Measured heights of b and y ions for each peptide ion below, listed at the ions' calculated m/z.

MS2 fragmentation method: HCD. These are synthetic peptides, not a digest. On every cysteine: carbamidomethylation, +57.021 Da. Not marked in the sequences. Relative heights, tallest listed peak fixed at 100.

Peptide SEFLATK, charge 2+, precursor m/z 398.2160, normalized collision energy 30
mass=147.113;height=19 [y1]
mass=217.082;height=48 [b2]
mass=248.160;height=29 [y2]
mass=319.198;height=42 [y3]
mass=364.150;height=5 [b3]
mass=432.282;height=25 [y4]
mass=579.350;height=100 [y5]
mass=708.393;height=10 [y6]

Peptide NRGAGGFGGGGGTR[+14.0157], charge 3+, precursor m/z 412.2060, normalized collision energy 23
mass=189.135;height=5 [y1]
mass=202.616;height=6 [y4^2]
mass=231.127;height=34 [y5^2]
mass=257.130;height=3 [b6^2]
mass=259.638;height=28 [y6^2]
mass=271.151;height=2 [b2]
mass=288.148;height=22 [y7^2]
mass=290.182;height=6 [y2]
mass=330.664;height=7 [b7^2]
mass=347.204;height=33 [y3]
mass=359.175;height=15 [b8^2]
mass=361.683;height=6 [y8^2]
mass=387.686;height=4 [b9^2]
mass=399.210;height=5 [b4]
mass=404.225;height=71 [y4]
mass=416.196;height=2 [b10^2]
mass=456.231;height=8 [b5]
mass=461.247;height=89 [y5]
mass=513.253;height=100 [b6]
mass=518.268;height=73 [y6]
mass=575.290;height=97 [y7]
mass=660.321;height=70 [b7]
mass=717.343;height=36 [b8]
mass=722.358;height=3 [y8]
mass=774.364;height=11 [b9]

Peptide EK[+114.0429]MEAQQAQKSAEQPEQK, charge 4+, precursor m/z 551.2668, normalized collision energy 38
mass=147.113;height=16 [y1]
mass=251.137;height=13 [y4^2]
mass=275.171;height=24 [y2]
mass=315.166;height=11 [y5^2]
mass=316.639;height=2 [b4^2]
mass=352.158;height=2 [b5^2]
mass=372.188;height=14 [b2]
mass=404.214;height=7 [y3]
mass=482.233;height=2 [b12^3]
mass=501.267;height=100 [y4]
mass=503.228;height=10 [b3]
mass=522.770;height=7 [y9^2]
mass=622.318;height=12 [y11^2]
mass=629.325;height=5 [y5]
mass=643.812;height=2 [b10^2]
mass=687.328;height=4 [b11^2]
mass=703.308;height=12 [b5]
mass=758.368;height=9 [y6]
mass=829.405;height=13 [y7]
mass=831.367;height=7 [b6]
mass=916.437;height=30 [y8]
mass=1044.532;height=13 [y9]
mass=1243.628;height=2 [y11]

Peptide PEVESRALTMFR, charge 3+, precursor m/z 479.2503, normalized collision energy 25
mass=175.119;height=3 [y1]
mass=227.103;height=20 [b2]
mass=326.171;height=4 [b3]
mass=349.677;height=1 [b6^2]
mass=385.196;height=1 [b7^2]
mass=453.228;height=1 [y3]
mass=455.214;height=3 [b4]
mass=491.269;height=23 [y8^2]
mass=492.261;height=3 [b9^2]
mass=554.276;height=4 [y4]
mass=555.790;height=21 [y9^2]
mass=605.324;height=100 [y10^2]
mass=669.845;height=90 [y11^2]
mass=738.397;height=2 [y6]

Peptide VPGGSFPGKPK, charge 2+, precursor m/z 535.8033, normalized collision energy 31
mass=147.113;height=2 [y1]
mass=197.128;height=4 [b2]
mass=244.166;height=14 [y2]
mass=437.743;height=2 [y9^2]
mass=486.269;height=100 [y10^2]
mass=526.335;height=13 [y5]
mass=545.272;height=3 [b6]
mass=673.403;height=3 [y6]
mass=760.435;height=2 [y7]
mass=817.457;height=4 [y8]
mass=827.441;height=3 [b9]
mass=874.478;height=20 [y9]
mass=971.531;height=5 [y10]

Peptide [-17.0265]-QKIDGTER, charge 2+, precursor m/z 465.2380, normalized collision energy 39
mass=175.119;height=32 [y1]
mass=240.134;height=77 [b2]
mass=304.162;height=6 [y2]
mass=353.218;height=20 [b3]
mass=405.209;height=5 [y3]
mass=409.722;height=1 [y7^2]
mass=462.231;height=100 [y4]
mass=468.245;height=4 [b4]
mass=577.258;height=90 [y5]
mass=690.342;height=44 [y6]

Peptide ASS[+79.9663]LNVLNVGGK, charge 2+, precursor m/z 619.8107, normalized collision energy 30
mass=147.113;height=7 [y1]
mass=159.076;height=7 [b2]
mass=204.134;height=10 [y2]
mass=261.156;height=39 [y3]
mass=326.075;height=9 [b3]
mass=360.224;height=18 [y4]
mass=400.735;height=6 [y8^2]
mass=474.267;height=44 [y5]
mass=553.202;height=5 [b5]
mass=587.351;height=100 [y6]
mass=652.270;height=5 [b6]
mass=686.420;height=70 [y7]
mass=800.462;height=88 [y8]
mass=913.547;height=16 [y9]
mass=978.466;height=3 [b9]
mass=1080.545;height=7 [y10]

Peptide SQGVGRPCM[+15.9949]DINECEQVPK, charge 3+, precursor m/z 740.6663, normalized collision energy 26
mass=216.098;height=30 [b2]
mass=244.166;height=20 [y2]
mass=273.119;height=8 [b3]
mass=343.234;height=2 [y3]
mass=372.188;height=4 [b4]
mass=471.293;height=1 [y4]
mass=502.229;height=1 [y8^2]
mass=552.732;height=5 [b10^2]
mass=585.310;height=4 [b6]
mass=600.335;height=1 [y5]
mass=609.274;height=5 [b11^2]
mass=666.295;height=3 [b12^2]
mass=730.816;height=3 [b13^2]
mass=760.366;height=4 [y6]
mass=818.344;height=6 [y13^2]
mass=889.408;height=7 [y7]
mass=896.395;height=2 [y14^2]
mass=924.906;height=28 [y15^2]
mass=939.382;height=4 [b16^2]
mass=974.440;height=9 [y16^2]
mass=988.917;height=6 [b17^2]
mass=989.429;height=5 [b9]
mass=1002.950;height=89 [y17^2]
mass=1003.451;height=100 [y8]
mass=1104.456;height=2 [b10]
mass=1116.535;height=2 [y9]
mass=1217.540;height=1 [b11]

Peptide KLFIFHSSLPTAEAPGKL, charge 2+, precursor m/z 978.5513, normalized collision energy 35
mass=242.186;height=5 [b2]
mass=260.197;height=32 [y2]
mass=317.218;height=20 [y3]
mass=389.255;height=12 [b3]
mass=414.271;height=100 [y4]
mass=485.308;height=23 [y5]
mass=502.339;height=10 [b4]
mass=537.311;height=3 [b9^2]
mass=585.837;height=2 [b10^2]
mass=614.351;height=4 [y6]
mass=636.361;height=2 [b11^2]
mass=649.407;height=8 [b5]
mass=654.351;height=2 [y13^2]
mass=671.880;height=3 [b12^2]
mass=685.388;height=6 [y7]
mass=727.886;height=1 [y14^2]
mass=736.401;height=3 [b13^2]
mass=786.466;height=19 [b6]
mass=848.956;height=1 [b16^2]
mass=873.498;height=7 [b7]
mass=883.488;height=17 [y9]
mass=960.530;height=9 [b8]
mass=996.572;height=2 [y10]
mass=1073.614;height=22 [b9]
mass=1083.604;height=4 [y11]
mass=1170.636;height=6 [y12]
mass=1271.715;height=1 [b11]
mass=1307.695;height=6 [y13]
mass=1342.752;height=2 [b12]
mass=1454.764;height=2 [y14]
mass=1471.794;height=2 [b13]
mass=1542.832;height=2 [b14]

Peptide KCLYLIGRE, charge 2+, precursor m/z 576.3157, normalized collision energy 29
mass=148.060;height=3 [y1]
mass=289.133;height=26 [b2]
mass=304.162;height=2 [y2]
mass=361.183;height=27 [y3]
mass=402.217;height=11 [b3]
mass=474.267;height=31 [y4]
mass=502.789;height=6 [b8^2]
mass=565.280;height=7 [b4]
mass=587.351;height=43 [y5]
mass=678.364;height=7 [b5]
mass=750.414;height=64 [y6]
mass=791.448;height=6 [b6]
mass=863.499;height=82 [y7]
mass=1023.529;height=100 [y8]

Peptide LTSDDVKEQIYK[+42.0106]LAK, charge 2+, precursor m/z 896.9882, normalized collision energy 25
mass=147.113;height=18 [y1]
mass=218.150;height=37 [y2]
mass=331.234;height=43 [y3]
mass=501.340;height=34 [y4]
mass=532.225;height=20 [b5]
mass=631.293;height=16 [b6]
mass=631.379;height=20 [y10^2]
mass=664.403;height=37 [y5]
mass=688.893;height=59 [y11^2]
mass=731.875;height=58 [b12^2]
mass=746.406;height=13 [y12^2]
mass=788.417;height=18 [b13^2]
mass=789.922;height=94 [y13^2]
mass=823.935;height=17 [b14^2]
mass=840.446;height=37 [y14^2]
mass=905.545;height=39 [y7]
mass=1034.588;height=100 [y8]
mass=1129.573;height=14 [b10]
mass=1162.683;height=95 [y9]
mass=1261.751;height=42 [y10]
mass=1376.778;height=12 [y11]
mass=1462.742;height=17 [b12]
mass=1575.826;height=17 [b13]
mass=1578.837;height=11 [y13]

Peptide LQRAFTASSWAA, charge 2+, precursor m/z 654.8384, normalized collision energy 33
mass=161.092;height=29 [y2]
mass=242.150;height=5 [b2]
mass=347.171;height=8 [y3]
mass=394.724;height=6 [b7^2]
mass=398.251;height=7 [b3]
mass=438.240;height=4 [b8^2]
mass=469.288;height=5 [b4]
mass=574.796;height=3 [b10^2]
mass=610.315;height=5 [b11^2]
mass=616.357;height=13 [b5]
mass=717.404;height=10 [b6]
mass=788.441;height=27 [b7]
mass=875.473;height=30 [b8]
mass=962.505;height=100 [b9]
mass=1067.527;height=3 [y10]
mass=1148.585;height=19 [b10]

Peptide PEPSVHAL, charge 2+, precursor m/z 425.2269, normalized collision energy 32
mass=132.102;height=27 [y1]
mass=203.139;height=13 [y2]
mass=227.103;height=82 [b2]
mass=312.179;height=17 [y6^2]
mass=324.161;height=39 [b6^2]
mass=340.198;height=78 [y3]
mass=439.266;height=7 [y4]
mass=510.256;height=22 [b5]
mass=526.298;height=20 [y5]
mass=623.351;height=100 [y6]